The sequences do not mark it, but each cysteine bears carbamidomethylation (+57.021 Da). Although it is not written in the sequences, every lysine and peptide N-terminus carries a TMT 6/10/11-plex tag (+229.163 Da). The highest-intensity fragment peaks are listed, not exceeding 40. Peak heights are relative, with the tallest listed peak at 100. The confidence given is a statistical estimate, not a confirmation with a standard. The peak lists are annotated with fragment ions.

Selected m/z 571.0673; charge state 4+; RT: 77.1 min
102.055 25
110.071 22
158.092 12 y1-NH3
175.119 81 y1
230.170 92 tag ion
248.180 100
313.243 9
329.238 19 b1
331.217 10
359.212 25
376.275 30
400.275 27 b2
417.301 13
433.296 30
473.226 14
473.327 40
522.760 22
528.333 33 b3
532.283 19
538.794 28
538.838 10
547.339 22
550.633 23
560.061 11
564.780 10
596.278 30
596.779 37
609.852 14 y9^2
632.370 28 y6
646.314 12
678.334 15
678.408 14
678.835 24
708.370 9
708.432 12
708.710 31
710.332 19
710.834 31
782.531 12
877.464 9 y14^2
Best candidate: VAQPSITDNKDGTVTVR and a sodium ion in place of a proton (+21.982 Da), position not fixed by the fragments 40%

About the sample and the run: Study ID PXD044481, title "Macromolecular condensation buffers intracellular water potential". The sample comes from Mus musculus. Sample details: material: primary lung fibroblasts; tmt channels: control, hypoosmotic, hyperosmotic, low temperature, high temperature (duplicates) mixed in one run. Protein digestion was performed with trypsin. Acquired on Q Exactive with HCD.